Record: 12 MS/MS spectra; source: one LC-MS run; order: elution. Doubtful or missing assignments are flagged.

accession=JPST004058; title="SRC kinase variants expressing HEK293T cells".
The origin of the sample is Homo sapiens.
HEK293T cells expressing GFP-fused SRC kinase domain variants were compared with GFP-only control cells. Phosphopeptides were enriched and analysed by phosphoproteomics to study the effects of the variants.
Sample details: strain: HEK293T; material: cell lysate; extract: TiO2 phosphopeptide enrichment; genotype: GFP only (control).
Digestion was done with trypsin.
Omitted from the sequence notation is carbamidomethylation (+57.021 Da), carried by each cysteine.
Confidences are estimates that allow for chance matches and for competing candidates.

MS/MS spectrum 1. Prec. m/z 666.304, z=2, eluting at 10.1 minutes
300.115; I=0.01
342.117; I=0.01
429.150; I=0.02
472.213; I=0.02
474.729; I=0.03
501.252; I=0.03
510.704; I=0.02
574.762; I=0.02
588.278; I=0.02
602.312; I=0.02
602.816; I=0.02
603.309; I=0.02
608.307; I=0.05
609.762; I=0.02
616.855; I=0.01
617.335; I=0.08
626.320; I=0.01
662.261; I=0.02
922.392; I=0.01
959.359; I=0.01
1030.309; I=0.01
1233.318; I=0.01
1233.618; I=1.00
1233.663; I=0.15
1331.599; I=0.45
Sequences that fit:
  LTASTESGRSS(+79.97)R (confidence 0.65)
  LTASTESGRS(+79.97)SR (confidence 0.20)
Too few site-determining ions to place the modification firmly.
Identified fragments, taking the likeliest candidate: 342.117 is y2+; 429.150 is y3+; 474.729 is y9-H3PO4++; 603.309 is b6+; 609.762 is y11++; 1331.599 is prec+

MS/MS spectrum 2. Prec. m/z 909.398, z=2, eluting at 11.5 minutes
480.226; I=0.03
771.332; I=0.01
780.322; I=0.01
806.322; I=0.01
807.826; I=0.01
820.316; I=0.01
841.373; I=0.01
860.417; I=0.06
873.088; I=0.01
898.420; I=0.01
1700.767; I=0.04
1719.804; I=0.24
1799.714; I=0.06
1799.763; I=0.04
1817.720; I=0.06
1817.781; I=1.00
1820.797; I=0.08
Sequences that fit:
  HQDVPSQDDS(+79.97)KPTQR (confidence 0.25)
  HQDVPS(+79.97)QDDSKPTQR (confidence 0.20)
  HQDVPSQDDSKPT(+79.97)QR (confidence 0.15)
Too few site-determining ions to place the modification firmly.
Identified fragments, taking the likeliest candidate: 480.226 is b4+; 860.417 is prec-H3PO4++; 1817.781 is prec+

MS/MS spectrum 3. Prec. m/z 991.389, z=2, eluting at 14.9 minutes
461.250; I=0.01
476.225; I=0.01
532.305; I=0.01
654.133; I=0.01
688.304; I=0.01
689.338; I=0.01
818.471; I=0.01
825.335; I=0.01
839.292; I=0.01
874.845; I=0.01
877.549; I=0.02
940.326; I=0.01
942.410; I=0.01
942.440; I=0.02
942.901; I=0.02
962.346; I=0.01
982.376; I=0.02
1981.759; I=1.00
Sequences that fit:
  VQEHEDSGDS(+79.97)EVENEAK (confidence 0.55)
Identified fragments: 476.225 is b4-H2O+; 689.338 is y6+; 825.335 is b7+; 942.410 is prec-H3PO4++; 982.376 is prec-H2O++; 1981.759 is prec+

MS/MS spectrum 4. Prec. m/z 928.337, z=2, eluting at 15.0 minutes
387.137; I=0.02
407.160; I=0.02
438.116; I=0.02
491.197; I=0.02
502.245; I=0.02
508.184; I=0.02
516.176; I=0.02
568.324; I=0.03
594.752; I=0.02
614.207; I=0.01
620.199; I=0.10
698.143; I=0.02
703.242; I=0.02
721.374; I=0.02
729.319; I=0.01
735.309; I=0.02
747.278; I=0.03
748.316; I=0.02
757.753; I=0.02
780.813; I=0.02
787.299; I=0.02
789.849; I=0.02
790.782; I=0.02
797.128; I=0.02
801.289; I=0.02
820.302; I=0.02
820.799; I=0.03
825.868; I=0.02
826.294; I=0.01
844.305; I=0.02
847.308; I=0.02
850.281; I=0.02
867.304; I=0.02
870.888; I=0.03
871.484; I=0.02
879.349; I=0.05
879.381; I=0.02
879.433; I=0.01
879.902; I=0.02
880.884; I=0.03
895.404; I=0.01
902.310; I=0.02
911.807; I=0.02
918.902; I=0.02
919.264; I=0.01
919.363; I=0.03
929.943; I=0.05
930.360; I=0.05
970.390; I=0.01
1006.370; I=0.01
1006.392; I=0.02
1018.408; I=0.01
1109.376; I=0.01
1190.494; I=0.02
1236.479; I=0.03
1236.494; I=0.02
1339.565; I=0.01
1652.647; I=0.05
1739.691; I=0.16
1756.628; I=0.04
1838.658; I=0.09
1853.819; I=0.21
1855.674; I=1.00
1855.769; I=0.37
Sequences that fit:
  SMGSQEDDSGNKPSS(+79.97)YS (confidence 0.35)
  SMGSQEDDSGNKPS(+79.97)SYS (confidence 0.25)
  SMGSQEDDSGNKPSSYS(+79.97) (confidence 0.20)
  SMGSQEDDSGNKPSSY(+79.97)S (confidence 0.05)
Too few site-determining ions to place the modification firmly.
Identified fragments, taking the likeliest candidate: 491.197 is b5+; 620.199 is y5+; 747.278 is y13++; 790.782 is y14++; 850.281 is b8+; 867.304 is b16-NH3++; 879.349 is prec-H3PO4++; 919.363 is y8+; 1006.392 is y9+; 1236.479 is b12+; 1652.647 is b16-H3PO4+; 1855.674 is prec+

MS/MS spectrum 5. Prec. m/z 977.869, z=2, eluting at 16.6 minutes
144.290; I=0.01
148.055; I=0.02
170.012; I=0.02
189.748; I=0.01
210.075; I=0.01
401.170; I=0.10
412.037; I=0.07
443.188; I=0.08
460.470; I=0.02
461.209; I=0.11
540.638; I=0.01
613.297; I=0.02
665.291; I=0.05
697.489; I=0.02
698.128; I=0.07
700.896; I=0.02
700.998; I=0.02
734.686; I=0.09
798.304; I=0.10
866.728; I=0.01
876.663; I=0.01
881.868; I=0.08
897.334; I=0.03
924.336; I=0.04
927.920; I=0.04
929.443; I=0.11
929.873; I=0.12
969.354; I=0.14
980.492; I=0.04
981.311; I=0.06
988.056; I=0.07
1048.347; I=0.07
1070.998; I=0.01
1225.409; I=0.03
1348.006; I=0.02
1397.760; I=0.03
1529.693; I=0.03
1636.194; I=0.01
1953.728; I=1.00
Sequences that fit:
  METVSNASSSSNPS(+79.97)S(+79.97)PGR (confidence 0.15)
  METVSNASSSS(+79.97)NPSS(+79.97)PGR (confidence 0.15)
  METVSNASSS(+79.97)SNPSS(+79.97)PGR (confidence 0.10)
Too few site-determining ions to place the modification firmly.
Identified fragments, taking the likeliest candidate: 443.188 is b4-H2O+; 461.209 is b4+; 969.354 is prec-NH3++; 1048.347 is y9+

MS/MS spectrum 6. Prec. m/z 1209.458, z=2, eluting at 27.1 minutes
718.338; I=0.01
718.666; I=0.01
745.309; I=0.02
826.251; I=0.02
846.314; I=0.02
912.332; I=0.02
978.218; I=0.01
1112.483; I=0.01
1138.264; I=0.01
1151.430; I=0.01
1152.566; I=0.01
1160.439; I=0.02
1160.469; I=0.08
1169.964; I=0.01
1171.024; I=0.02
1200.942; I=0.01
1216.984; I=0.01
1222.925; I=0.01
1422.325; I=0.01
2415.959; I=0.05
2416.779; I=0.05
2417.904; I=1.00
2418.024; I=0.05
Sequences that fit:
  RDDIEDGDS(+79.97)MISSATSDTGS(+79.97)AK (confidence 0.10)
  RDDIEDGDS(+79.97)MISSATS(+79.97)DTGSAK (confidence 0.05)
  RDDIEDGDSMIS(+79.97)SATSDTGS(+79.97)AK (confidence 0.05)
  RDDIEDGDSMIS(+79.97)SATS(+79.97)DTGSAK (confidence 0.05)
Too few site-determining ions to place the modification firmly.
Identified fragments, taking the likeliest candidate: 846.314 is y8+; 1160.469 is prec-H3PO4++; 1200.942 is prec-NH3++; 2417.904 is prec+

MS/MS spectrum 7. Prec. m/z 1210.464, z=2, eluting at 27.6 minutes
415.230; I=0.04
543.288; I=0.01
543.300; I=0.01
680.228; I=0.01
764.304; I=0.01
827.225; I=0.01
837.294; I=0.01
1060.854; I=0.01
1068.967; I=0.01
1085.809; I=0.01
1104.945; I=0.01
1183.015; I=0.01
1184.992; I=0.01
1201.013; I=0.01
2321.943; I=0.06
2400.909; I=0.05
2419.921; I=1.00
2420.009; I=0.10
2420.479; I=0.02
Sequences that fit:
  CSSSSGGGSS(+79.97)GDEDGLELDGAPGGGK (confidence 0.30)
  CSSSSGGGS(+79.97)SGDEDGLELDGAPGGGK (confidence 0.25)
Too few site-determining ions to place the modification firmly.
Identified fragments, taking the likeliest candidate: 415.230 is y5+; 543.288 is y7+; 680.228 is b8+; 2419.921 is prec+

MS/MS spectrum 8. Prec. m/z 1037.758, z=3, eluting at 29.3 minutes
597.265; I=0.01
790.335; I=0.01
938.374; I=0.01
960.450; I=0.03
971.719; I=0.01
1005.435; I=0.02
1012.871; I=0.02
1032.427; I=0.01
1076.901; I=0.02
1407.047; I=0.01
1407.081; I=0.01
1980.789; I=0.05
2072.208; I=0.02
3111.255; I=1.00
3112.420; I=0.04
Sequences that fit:
  LWAQDGSEDEPPKDS(+79.97)DGEDPETAAVGCR (confidence 0.55)
Identified fragments: 597.265 is b5-NH3+; 960.450 is y9+; 1980.789 is y18+; 3111.255 is prec+

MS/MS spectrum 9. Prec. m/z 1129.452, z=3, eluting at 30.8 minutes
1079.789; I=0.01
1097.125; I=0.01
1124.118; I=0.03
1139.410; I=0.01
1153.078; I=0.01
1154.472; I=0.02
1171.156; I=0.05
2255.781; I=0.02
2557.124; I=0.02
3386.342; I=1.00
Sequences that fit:
  ESDS(+79.97)DSEGPIQYRDEEDEDESYQSALANK (confidence 0.10)
  ES(+79.97)DSDSEGPIQYRDEEDEDESYQSALANK (confidence 0.10)
  ESDSDS(+79.97)EGPIQYRDEEDEDESYQSALANK (confidence 0.10)
  ESDSDSEGPIQYRDEEDEDESY(+79.97)QSALANK (confidence 0.05)
Too few site-determining ions to place the modification firmly.
Identified fragments, taking the likeliest candidate: 2557.124 is y22+; 3386.342 is prec+

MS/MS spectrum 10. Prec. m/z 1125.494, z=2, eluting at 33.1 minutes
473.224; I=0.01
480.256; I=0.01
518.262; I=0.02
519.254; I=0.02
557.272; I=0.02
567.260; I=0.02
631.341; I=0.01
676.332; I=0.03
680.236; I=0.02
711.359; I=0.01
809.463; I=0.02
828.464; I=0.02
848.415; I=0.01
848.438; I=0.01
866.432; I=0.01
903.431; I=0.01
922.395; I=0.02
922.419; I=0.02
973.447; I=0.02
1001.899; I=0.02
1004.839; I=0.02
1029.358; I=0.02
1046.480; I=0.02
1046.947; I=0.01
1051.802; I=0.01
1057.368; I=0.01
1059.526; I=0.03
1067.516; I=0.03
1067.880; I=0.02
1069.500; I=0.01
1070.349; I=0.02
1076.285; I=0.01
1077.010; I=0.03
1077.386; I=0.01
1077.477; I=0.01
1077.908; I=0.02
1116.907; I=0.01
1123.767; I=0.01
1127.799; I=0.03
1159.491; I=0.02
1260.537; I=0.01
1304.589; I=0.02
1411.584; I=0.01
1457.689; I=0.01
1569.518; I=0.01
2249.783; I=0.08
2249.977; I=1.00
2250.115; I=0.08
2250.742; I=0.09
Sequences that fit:
  SAFTPATATGSS(+79.97)PS(+79.97)PVLGQGEK (confidence 0.35)
  SAFTPATATGS(+79.97)SPS(+79.97)PVLGQGEK (confidence 0.15)
  SAFTPATATGS(+79.97)S(+79.97)PSPVLGQGEK (confidence 0.10)
Too few site-determining ions to place the modification firmly.
Identified fragments, taking the likeliest candidate: 518.262 is y5+; 557.272 is b6-H2O+; 631.341 is y6+; 676.332 is b7+; 848.415 is b9+; 922.395 is y18++; 1304.589 is y13-H3PO4+; 2249.977 is prec+

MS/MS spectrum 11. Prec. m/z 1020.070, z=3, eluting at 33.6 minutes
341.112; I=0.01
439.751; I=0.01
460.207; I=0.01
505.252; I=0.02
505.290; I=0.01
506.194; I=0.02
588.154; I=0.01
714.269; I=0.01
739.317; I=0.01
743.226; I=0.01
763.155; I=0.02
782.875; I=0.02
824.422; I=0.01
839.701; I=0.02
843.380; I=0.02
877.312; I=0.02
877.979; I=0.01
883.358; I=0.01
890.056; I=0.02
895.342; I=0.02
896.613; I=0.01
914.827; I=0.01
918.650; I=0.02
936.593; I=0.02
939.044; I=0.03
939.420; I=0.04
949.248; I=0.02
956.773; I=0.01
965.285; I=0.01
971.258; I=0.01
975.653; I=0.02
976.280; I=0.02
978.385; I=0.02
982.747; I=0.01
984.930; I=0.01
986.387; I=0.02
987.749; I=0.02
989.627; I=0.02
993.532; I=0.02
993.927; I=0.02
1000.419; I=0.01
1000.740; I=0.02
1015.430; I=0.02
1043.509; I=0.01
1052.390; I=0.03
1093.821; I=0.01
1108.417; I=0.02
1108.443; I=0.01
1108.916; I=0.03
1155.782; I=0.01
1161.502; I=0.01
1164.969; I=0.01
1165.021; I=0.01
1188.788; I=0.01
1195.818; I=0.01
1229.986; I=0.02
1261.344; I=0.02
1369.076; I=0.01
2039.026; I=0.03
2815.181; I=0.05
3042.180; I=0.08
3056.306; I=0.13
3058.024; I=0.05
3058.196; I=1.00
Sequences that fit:
  DELNEELIQEES(+79.97)S(+79.97)EDEGEYEEVRK (confidence 0.30)
  DELNEELIQEESS(+79.97)EDEGEY(+79.97)EEVRK (confidence 0.15)
  DELNEELIQEES(+79.97)SEDEGEY(+79.97)EEVRK (confidence 0.10)
Too few site-determining ions to place the modification firmly.
Identified fragments, taking the likeliest candidate: 505.252 is y8++; 843.380 is b7+; 914.827 is y14-NH3++; 939.420 is b8-NH3+; 1108.417 is y17++; 1108.916 is y17++ 13C; 1164.969 is y18++; 3058.196 is prec+

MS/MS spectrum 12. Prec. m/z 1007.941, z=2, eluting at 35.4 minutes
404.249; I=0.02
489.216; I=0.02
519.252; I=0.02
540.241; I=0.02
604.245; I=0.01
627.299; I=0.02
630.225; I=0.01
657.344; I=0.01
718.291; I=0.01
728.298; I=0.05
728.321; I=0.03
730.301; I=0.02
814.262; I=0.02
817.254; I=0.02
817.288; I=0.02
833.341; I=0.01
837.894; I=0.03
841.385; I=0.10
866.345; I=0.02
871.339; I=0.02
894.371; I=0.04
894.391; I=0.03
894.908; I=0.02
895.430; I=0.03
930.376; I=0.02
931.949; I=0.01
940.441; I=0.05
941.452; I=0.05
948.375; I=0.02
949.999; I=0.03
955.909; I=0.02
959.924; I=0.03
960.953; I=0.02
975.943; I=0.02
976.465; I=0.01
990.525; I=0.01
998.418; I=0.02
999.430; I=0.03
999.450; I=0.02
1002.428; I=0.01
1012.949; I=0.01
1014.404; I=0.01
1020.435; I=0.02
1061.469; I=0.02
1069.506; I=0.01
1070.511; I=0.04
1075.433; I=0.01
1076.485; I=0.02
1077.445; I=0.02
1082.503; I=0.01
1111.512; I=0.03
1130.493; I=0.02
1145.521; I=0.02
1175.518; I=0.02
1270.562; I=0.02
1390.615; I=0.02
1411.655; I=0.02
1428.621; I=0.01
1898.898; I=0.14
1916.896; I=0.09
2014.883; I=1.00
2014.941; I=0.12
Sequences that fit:
  NINM(+15.99)DNDLEVLTSS(+79.97)PTR (confidence 0.70)
  NINM(+15.99)DNDLEVLTS(+79.97)SPTR (confidence 0.15)
  NINM(+15.99)DNDLEVLTSSPT(+79.97)R (confidence 0.10)
Too few site-determining ions to place the modification firmly.
Identified fragments, taking the likeliest candidate: 489.216 is b4+; 540.241 is b5-CH4SO+; 604.245 is b5+; 657.344 is y12-H3PO4++; 718.291 is b6+; 728.298 is y6+; 841.385 is y7+; 894.371 is y15++; 940.441 is y8+; 941.452 is y8+ 13C; 975.943 is prec-CH4SO++; 999.430 is prec-NH3++; 1069.506 is y9+; 1075.433 is b9+; 1270.562 is b11-NH3+; 1411.655 is y12+; 2014.883 is prec+